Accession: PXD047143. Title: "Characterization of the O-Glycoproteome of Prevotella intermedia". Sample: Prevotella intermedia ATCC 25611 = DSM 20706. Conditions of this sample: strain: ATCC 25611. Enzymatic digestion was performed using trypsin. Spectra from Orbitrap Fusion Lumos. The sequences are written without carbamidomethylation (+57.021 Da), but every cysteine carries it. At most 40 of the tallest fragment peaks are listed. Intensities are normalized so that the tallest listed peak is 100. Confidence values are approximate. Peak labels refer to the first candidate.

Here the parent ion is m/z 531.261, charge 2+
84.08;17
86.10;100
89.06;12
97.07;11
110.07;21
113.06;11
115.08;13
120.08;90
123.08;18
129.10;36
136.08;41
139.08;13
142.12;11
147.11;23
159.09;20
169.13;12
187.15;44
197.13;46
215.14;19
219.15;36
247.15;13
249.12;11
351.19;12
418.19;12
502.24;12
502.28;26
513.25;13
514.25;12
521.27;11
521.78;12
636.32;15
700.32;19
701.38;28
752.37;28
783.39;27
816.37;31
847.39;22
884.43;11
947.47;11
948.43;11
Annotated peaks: 84.08 Imm-K-NH3; 86.10 Imm-L/I; 120.08 Imm-F; 129.10 y1-H2O; 136.08 Imm-Y; 147.11 y1; 159.09 Imm-W; 187.15 a2; 197.13 b2-H2O; 215.14 b2; 249.12 internal-TF; 700.32 y5; 783.39 y6-CH4SO; 847.39 y6; 884.43 y7-CH4SO; 948.43 y7
Candidate: ITFGWYM[+15.9949]K (0.98)
Calculated monoisotopic mass: 1060.5052 Da | Matched intensity: 58% | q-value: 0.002 | Neutral mass: 1060.507 Da | Stretches of unproven order: G4-M7